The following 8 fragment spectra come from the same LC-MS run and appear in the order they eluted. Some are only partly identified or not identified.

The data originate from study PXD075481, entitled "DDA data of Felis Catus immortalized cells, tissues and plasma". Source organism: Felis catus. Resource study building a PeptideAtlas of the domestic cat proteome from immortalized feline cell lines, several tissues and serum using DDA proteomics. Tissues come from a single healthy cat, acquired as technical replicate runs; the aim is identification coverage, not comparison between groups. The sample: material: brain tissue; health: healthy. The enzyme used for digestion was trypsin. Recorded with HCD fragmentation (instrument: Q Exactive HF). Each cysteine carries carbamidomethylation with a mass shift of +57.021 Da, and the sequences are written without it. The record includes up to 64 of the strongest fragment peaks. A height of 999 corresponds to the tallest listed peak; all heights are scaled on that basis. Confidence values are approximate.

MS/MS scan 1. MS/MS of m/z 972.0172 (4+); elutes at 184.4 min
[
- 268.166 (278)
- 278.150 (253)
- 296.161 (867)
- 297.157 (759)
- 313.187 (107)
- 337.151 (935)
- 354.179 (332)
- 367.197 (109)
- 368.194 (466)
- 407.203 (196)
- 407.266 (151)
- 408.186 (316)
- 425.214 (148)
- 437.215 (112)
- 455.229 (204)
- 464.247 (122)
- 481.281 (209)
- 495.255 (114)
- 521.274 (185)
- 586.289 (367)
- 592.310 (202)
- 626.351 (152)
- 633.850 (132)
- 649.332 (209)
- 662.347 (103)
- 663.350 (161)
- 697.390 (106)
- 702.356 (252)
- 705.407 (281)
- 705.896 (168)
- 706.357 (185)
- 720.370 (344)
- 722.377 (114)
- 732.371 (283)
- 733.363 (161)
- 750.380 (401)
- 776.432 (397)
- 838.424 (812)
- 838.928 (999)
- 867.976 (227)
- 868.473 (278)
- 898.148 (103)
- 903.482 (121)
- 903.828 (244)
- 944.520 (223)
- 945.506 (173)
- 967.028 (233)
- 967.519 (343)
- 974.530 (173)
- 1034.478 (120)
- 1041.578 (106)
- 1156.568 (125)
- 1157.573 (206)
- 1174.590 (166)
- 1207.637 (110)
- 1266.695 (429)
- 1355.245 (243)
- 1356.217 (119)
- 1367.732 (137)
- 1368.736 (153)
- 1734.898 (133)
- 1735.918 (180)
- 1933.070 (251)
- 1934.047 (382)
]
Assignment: QPQAPPTPQQTPPTPAQALPTPAQ[Deamidated]ATPQHQQQLFLK via the M+2 peak, 60% / QPQAPPTPQQTPPTPAQALPTPAQATPQHQQQLFLK via the M+3 peak, 20% / QPQAPPTPQQTPPTPAQ[Deamidated]ALPTPAQATPQHQQQLFLK via the M+2 peak, 10%
The extra dalton could be deamidation or an isotope peak.
Precursor neutral mass: 3884.040 Da (M+2 peak)
Interpreted peaks, assuming the first: y3 = 407.266, y8 = 1041.578, y10 = 1266.695, y10 2+ = 633.850, y11 = 1367.732, y15 = 1735.918, y15 2+ = 868.473, y17 = 1934.047, y17 2+ = 967.519, y22 2+ = 1207.637, y25 2+ = 1355.245, y25 3+ = 903.828, b3 = 354.179, b4 = 425.214, b7 = 720.370, b11 = 1174.590, b3-NH3 = 337.151, b4-H2O = 407.203, b4-NH3 = 408.186, b7-H2O = 702.356, b11-H2O = 1156.568, b11-NH3 = 1157.573, PPT-H2O internal = 278.150, PPT internal = 296.161, PQA internal = 297.157, QAL internal = 313.187, APPT internal = 367.197, PAQA internal = 368.194, TPQQ internal = 455.229, PAQAL internal = 481.281, PTPAQ internal = 495.255, PPTPQ internal = 521.274, PQAPPT internal = 592.310, PPTPQQ internal = 649.332, y11 isotope = 1368.736

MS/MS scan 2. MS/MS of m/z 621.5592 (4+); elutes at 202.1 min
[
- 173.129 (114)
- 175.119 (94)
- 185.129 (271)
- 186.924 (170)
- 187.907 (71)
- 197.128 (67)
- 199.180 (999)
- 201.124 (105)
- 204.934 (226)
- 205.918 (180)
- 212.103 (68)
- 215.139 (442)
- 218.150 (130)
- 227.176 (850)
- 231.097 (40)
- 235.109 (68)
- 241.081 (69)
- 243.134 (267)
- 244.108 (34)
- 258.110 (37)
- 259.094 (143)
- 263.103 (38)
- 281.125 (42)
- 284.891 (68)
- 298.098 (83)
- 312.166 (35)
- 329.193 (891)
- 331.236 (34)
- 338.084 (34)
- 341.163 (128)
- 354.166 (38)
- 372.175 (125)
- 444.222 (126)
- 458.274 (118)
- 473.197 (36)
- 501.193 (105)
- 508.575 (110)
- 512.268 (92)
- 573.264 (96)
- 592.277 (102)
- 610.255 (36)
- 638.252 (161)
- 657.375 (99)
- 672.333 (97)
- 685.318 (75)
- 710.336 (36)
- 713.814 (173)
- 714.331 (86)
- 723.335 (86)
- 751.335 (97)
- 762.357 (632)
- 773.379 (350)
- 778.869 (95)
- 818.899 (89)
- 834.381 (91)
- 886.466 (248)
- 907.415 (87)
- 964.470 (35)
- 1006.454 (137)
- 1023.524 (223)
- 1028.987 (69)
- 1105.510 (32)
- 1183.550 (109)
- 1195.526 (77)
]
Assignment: ALLEEIEQHGEKVEECQELAK via the M+1 peak, 85%
Calculated monoisotopic mass: 2481.2057 Da | Precursor neutral mass: 2482.208 Da (M+1 peak) | Residues whose order the peaks leave open: A1-L2, L3-I6, E7-Q8, G10-K12, E14-E18, A20-K21
Interpreted peaks: y2 = 218.150, y3 = 331.236, y8 = 1006.454, y9 = 1105.510, y12 2+ = 710.336, y13 2+ = 778.869, y15 2+ = 907.415, b2 = 185.129, y2-NH3 = 201.124, y14-NH3 2+ = 834.381

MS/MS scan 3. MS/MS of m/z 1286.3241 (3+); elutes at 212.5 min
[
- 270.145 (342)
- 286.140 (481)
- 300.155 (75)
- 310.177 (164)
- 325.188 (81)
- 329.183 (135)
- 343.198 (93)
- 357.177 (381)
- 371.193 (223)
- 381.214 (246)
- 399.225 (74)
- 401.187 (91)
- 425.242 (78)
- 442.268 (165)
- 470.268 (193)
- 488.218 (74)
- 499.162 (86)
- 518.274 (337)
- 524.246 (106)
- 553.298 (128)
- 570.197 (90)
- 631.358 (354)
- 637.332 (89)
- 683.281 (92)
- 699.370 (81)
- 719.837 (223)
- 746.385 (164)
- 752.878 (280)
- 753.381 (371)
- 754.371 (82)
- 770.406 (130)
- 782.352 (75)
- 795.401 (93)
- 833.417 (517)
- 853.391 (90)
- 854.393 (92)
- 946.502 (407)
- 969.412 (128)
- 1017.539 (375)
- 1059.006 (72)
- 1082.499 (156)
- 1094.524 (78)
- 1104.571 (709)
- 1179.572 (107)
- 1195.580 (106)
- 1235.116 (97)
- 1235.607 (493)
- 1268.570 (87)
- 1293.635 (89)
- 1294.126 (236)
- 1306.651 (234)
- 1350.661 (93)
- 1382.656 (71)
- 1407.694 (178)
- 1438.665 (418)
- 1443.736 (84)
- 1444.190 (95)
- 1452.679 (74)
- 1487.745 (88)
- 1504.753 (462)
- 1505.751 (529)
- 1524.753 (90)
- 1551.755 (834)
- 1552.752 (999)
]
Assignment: unassigned
Precursor neutral mass: 3855.950 Da

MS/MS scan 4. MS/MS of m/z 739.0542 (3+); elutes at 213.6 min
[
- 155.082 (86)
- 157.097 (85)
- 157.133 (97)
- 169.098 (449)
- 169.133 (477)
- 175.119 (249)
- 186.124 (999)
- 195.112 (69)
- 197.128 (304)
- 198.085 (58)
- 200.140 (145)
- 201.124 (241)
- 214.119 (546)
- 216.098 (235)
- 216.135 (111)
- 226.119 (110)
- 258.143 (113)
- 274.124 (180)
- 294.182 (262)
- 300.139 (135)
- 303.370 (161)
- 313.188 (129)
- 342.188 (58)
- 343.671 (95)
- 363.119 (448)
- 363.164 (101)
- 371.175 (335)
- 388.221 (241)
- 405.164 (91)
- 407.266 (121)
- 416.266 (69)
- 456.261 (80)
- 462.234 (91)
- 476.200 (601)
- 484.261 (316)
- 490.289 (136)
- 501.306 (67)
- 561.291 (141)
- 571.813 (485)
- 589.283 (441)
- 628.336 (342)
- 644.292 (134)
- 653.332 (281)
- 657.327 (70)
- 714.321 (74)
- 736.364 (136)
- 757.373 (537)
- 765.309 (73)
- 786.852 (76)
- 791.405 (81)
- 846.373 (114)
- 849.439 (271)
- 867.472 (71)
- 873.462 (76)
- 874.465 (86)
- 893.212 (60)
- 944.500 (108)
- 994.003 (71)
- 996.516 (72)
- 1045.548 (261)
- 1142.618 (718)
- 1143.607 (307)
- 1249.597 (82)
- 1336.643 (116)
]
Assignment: ICMAIPAMAIPPVIMDTLEK via the M+1 peak, 99%
Calculated monoisotopic mass: 2213.1332 Da | Precursor neutral mass: 2214.141 Da (M+1 peak) | Residues whose order the peaks leave open: I1-C2, P6-A7, M8-I10, P12-V13, M15-D16, T17-K20
Interpreted peaks: y4 = 490.289, y6 = 736.364, y7 = 849.439, y9 = 1045.548, y10 = 1142.618, y10 2+ = 571.813, b2 = 274.124, b3 = 405.164, b4 = 476.200, b5 = 589.283, b7 = 757.373, y2-H2O = 258.143, a5 = 561.291, PPV internal = 294.182, PAM internal = 300.139, CMA internal = 363.119, PAMA internal = 371.175, IPPV internal = 407.266, PAMAI internal = 484.261, PPVIMD internal = 653.332, PVIMDT internal = 657.327

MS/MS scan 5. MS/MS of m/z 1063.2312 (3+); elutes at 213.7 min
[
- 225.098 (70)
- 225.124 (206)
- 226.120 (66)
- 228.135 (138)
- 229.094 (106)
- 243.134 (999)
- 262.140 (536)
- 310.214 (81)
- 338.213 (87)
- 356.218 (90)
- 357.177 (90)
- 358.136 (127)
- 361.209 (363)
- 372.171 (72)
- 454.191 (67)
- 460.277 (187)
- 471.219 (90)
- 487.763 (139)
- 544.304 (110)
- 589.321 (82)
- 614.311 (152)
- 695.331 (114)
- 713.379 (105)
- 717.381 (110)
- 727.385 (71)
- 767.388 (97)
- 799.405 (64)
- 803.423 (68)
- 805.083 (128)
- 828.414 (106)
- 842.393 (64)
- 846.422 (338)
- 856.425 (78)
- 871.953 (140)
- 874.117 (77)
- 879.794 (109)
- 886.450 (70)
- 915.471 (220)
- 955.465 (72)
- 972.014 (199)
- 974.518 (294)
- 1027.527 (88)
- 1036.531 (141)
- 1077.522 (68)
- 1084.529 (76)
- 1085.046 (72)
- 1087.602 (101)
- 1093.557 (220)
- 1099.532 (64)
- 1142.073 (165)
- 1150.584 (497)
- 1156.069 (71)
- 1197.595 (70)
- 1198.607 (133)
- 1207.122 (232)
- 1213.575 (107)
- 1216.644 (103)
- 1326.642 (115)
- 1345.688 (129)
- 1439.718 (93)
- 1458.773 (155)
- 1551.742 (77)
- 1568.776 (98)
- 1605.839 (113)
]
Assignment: ELLEEDELLEQKLQETLGQAGASLAGGAGSK via the M+3 peak, 40%
Precursor neutral mass: 3186.672 Da (M+3 peak)
Interpreted peaks: y16 = 1345.688, b2 = 243.134, b3 = 356.218, b5 = 614.311, b9 = 1084.529, b10 = 1213.575, b17 2+ = 1027.527, b2-H2O = 225.124, b3-H2O = 338.213

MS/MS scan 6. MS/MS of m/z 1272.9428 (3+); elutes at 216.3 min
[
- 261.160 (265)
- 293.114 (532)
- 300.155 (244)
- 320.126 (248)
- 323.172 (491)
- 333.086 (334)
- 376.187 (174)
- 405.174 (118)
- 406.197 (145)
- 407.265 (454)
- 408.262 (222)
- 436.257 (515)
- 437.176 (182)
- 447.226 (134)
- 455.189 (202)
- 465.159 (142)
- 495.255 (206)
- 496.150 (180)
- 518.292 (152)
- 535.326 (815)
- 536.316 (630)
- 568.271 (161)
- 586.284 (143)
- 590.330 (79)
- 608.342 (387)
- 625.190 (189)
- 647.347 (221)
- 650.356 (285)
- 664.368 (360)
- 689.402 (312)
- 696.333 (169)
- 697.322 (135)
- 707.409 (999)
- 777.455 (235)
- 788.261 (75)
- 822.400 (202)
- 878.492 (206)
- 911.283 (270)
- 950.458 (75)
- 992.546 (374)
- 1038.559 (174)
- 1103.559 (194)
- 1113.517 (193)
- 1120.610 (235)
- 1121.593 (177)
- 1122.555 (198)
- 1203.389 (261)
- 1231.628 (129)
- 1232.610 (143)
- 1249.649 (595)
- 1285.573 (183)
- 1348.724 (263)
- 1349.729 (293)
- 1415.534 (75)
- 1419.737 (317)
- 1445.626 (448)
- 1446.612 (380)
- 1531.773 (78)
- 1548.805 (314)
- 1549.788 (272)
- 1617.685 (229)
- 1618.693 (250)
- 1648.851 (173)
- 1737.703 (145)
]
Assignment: ATPPQIVN[Deamidated]GDQYCGDYELFVEAVEQNTLQEFLK, 80% / ATPPQIVNGDQ[Deamidated]YCGDYELFVEAVEQNTLQEFLK, 5%
The site of the modification is ambiguous.
Precursor neutral mass: 3815.807 Da
Interpreted peaks, assuming the first: y3 = 407.265, y4 = 536.316, y5 = 664.368, y6 = 777.455, y7 = 878.492, y8 = 992.546, y9 = 1120.610, y10 = 1249.649, y11 = 1348.724, y12 = 1419.737, y13 = 1548.805, b5 = 495.255, b6 = 608.342, b7 = 707.409, b11 = 1122.555, b13 = 1445.626, b15 = 1617.685, y4-H2O = 518.292, y5-NH3 = 647.347, y9-NH3 = 1103.559, y10-H2O = 1231.628, y10-NH3 = 1232.610, y13-NH3 = 1531.773, b6-H2O = 590.330, b7-H2O = 689.402, LF internal = 261.160, YE internal = 293.114, VEA internal = 300.155, PPQ internal = 323.172, CGD internal = 333.086, FVE internal = 376.187, YEL internal = 406.197, PPQI internal = 436.257, FVEA internal = 447.226, GDYE internal = 465.159, YCGD internal = 496.150, PPQIV internal = 535.326, PPQIVN[Deamidated] internal = 650.356, y11 isotope = 1349.729, b15 isotope = 1618.693

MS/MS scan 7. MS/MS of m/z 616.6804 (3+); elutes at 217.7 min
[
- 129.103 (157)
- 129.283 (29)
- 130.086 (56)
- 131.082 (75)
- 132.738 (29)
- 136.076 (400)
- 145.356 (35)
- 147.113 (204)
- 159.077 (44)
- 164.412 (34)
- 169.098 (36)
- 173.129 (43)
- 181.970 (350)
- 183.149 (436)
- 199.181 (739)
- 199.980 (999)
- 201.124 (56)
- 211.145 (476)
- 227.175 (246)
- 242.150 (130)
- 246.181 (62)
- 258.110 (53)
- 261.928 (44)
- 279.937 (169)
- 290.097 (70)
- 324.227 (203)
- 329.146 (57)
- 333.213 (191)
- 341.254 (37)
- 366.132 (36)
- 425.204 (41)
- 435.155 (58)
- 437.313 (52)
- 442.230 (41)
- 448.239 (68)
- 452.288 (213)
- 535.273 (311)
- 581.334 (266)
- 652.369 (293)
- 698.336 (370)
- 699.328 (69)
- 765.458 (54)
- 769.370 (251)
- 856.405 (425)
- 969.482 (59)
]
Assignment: LLPLLQEALSAYSDSVK via the M+1 peak, 98%
Calculated monoisotopic mass: 1846.0088 Da | Precursor neutral mass: 1847.019 Da (M+1 peak) | Residues whose order the peaks leave open: L5-A8
Interpreted peaks: y1 = 147.113, y2 = 246.181, y3 = 333.213, y4 = 448.239, y5 = 535.273, y6 = 698.336, y7 = 769.370, y8 = 856.405, y9 = 969.482, b2 = 227.175, b3 = 324.227, b4 = 437.313, y1-H2O = 129.103, y1-NH3 = 130.086, a2 = 199.181, SA-CO internal = 131.082, SA internal = 159.077, LS-CO internal = 173.129, LP-CO internal = 183.149, LS internal = 201.124, LP internal = 211.145, LQ internal = 242.150, QE internal = 258.110, SDS internal = 290.097, QEA internal = 329.146, YSD internal = 366.132, LQEA internal = 442.230, PLLQ internal = 452.288, PLLQEA internal = 652.369, immonium Y = 136.076

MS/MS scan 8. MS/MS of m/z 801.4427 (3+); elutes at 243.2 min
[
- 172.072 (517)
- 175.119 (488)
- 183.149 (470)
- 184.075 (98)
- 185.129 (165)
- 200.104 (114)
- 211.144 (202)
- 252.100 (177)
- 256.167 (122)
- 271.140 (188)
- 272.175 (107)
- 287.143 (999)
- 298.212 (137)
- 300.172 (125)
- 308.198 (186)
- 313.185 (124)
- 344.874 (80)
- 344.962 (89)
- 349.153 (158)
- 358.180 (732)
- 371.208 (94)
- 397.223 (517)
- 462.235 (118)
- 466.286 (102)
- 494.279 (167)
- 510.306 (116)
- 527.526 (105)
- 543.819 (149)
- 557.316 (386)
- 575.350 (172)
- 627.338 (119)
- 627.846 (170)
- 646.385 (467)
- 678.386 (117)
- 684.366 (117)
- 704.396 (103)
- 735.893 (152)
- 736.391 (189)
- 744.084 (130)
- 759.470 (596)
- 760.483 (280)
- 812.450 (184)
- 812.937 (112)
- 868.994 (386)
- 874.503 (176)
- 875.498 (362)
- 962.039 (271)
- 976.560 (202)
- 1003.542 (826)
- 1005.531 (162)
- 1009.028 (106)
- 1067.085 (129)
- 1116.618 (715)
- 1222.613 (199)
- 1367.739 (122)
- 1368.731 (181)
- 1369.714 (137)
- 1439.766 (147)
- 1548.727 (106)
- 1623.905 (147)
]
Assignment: GNPPLWLALAN[Deamidated]HLEDIASTLVR via the M+1 peak, 80% / GNPPLWLALANHLEDIASTLVR via the M+2 peak, 10%
The extra dalton could be deamidation or an isotope peak.
Precursor neutral mass: 2401.306 Da (M+1 peak)
Interpreted peaks, assuming the first: y1 = 175.119, y5 = 575.350, y6 = 646.385, y7 = 759.470, y8 = 874.503, y9 = 1003.542, y10 = 1116.618, y11 2+ = 627.338, y12 = 1368.731, y13 = 1439.766, y15 2+ = 812.450, y16 2+ = 868.994, y17 2+ = 962.039, y19 2+ = 1067.085, y20 3+ = 744.084, b2 = 172.072, b3-NH3 = 252.100, b4-NH3 = 349.153, b5-NH3 = 462.235, PL-CO internal = 183.149, LA internal = 185.129, PL internal = 211.144, ALA internal = 256.167, LW-CO internal = 272.175, LAL internal = 298.212, LW internal = 300.172, PPL internal = 308.198, WLA internal = 371.208, PLW internal = 397.223, PPLW internal = 494.279, PLWL internal = 510.306